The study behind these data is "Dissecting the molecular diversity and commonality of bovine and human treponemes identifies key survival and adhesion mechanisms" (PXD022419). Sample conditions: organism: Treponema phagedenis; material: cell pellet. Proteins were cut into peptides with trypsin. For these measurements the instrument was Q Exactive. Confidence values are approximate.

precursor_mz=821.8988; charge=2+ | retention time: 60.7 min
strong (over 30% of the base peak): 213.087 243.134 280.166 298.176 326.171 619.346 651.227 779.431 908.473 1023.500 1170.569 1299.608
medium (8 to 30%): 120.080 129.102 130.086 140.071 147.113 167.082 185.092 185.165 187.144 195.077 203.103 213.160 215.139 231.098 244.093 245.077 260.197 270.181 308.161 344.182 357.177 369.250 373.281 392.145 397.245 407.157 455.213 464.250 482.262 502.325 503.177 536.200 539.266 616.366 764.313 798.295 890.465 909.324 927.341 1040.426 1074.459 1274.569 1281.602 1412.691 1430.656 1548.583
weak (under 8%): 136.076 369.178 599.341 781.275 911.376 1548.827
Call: ETIEFDEYNEIIK
Chance of being right: 99%
Modifications: none | Monoisotopic mass: 1641.7774 Da | Precursor error: +3.4 ppm | Bonds covered: 11 of 12 | Observed mass: 1641.783 Da
Interpreted peaks:
120.080 → immonium F
129.102 → y1-H2O
130.086 → y1-NH3
136.076 → immonium Y
147.113 → y1
187.144 → int. TI-CO
203.103 → a2
213.087 → b2-H2O
215.139 → int. TI
231.098 → b2
243.134 → int. IE
244.093 → int. NE
245.077 → int. DE
260.197 → y2
326.171 → b3-H2O
344.182 → b3
357.177 → int. NEI
373.281 → y3
392.145 → int. EFD
407.157 → int. EYN
455.213 → b4-H2O
502.325 → y4
536.200 → int. EYNE
599.341 → y5-NH3
616.366 → y5
779.431 → y6
890.465 → y7-H2O
908.473 → y7
1023.500 → y8
1170.569 → y9
1281.602 → y10-H2O
1299.608 → y10
1412.691 → y11
Apparently also in the isolation window: IVGVSLDEYQFMNK [z=2] - b2 213.160, b3 270.181, b4 369.250, y4 539.266, y8 1074.459, y10 1274.569, y12 1430.656